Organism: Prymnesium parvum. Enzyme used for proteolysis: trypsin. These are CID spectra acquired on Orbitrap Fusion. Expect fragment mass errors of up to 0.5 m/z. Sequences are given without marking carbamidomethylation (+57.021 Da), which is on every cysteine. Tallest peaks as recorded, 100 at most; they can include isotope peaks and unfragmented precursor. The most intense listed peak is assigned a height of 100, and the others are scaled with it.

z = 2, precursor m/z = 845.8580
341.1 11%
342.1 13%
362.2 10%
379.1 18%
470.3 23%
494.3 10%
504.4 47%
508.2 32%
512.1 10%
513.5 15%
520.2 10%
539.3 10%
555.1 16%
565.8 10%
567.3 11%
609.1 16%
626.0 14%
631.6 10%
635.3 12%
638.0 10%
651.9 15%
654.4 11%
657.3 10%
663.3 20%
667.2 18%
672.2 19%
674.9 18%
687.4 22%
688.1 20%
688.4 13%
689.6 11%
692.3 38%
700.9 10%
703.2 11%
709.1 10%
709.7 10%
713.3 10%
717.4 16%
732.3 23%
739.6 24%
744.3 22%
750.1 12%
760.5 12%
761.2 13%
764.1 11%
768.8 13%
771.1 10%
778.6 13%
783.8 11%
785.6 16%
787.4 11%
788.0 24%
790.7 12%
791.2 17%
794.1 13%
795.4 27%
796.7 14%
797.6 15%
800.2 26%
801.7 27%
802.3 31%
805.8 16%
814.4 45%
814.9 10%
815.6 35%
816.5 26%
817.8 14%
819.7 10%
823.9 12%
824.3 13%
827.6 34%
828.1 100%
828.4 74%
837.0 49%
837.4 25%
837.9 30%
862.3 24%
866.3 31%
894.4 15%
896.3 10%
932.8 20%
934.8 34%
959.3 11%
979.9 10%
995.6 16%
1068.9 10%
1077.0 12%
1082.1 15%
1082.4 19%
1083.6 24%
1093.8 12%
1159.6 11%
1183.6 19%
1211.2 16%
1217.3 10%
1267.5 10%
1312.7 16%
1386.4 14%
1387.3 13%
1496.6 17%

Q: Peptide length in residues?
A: It contains 14 residues.

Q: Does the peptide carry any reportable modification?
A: The answer is no.

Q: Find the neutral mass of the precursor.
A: A neutral mass of 1689.701 Da follows from (m/z − 1.00728) × 2.

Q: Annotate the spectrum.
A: b3-NH3 362.2, b3 379.1, y4 504.4, b4 508.2, b5 609.1, y5 667.2, y6 795.4, precursor-H2O++ 837.0, y7 866.3, b8 896.3, y8 995.6, y9 1082.4, y10 1183.6, y11 1312.7

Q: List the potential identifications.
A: TNYETSEAQYEAER, 0.99

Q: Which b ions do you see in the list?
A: b3, b4, b5 and b8.

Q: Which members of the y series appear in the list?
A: y4, y5, y6, y7, y8, y9, y10 and y11.